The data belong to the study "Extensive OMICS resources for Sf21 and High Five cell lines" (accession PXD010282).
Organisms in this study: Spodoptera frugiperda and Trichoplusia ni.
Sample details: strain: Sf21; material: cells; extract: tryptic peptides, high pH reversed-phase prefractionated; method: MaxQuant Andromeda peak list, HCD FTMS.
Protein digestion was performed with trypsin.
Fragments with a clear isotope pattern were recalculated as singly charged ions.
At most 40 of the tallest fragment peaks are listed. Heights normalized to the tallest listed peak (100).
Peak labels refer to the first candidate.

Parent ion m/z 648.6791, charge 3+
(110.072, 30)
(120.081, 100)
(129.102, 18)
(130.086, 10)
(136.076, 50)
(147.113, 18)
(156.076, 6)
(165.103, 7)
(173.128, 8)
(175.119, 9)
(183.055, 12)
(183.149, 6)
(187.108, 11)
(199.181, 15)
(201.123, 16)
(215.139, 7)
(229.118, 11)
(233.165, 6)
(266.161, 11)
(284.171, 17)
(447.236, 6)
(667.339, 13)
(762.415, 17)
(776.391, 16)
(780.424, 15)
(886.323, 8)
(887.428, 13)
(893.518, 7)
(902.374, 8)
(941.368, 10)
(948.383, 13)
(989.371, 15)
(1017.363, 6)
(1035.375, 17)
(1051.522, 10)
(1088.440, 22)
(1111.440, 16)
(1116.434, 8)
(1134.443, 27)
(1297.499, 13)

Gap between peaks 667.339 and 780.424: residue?
Observed 113.085, residue mass 113.084, matched to leucine or isoleucine (L/I).

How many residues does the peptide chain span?
Number of residues: 16.

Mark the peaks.
| m/z | ion |
|---|---|
| 147.113 | y1 |
| 284.171 | y2 |
| 447.236 | y3 |
| 776.391 | y6 |
| 1051.522 | y8 |
| 201.123 | b2 |
| 667.339 | b6 |
| 780.424 | b7 |
| 129.102 | y1-H2O |
| 130.086 | y1-NH3 |
| 266.161 | y2-H2O |
| 887.428 | y7-NH3 |
| 762.415 | b7-H2O |
| 173.128 | a2 |
| 215.139 | internal LT |
| 229.118 | internal DL |
| 110.072 | immonium H |
| 120.081 | immonium F |
| 136.076 | immonium Y |

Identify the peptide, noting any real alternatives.
  SLHDLTLLFQSELYHK: 99%

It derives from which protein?
Telomere-associated protein RIF1 (LOC118266703, A0A9R0D0H2, Spodoptera frugiperda), residues 794 to 809; number of other genes with the same peptide: 1.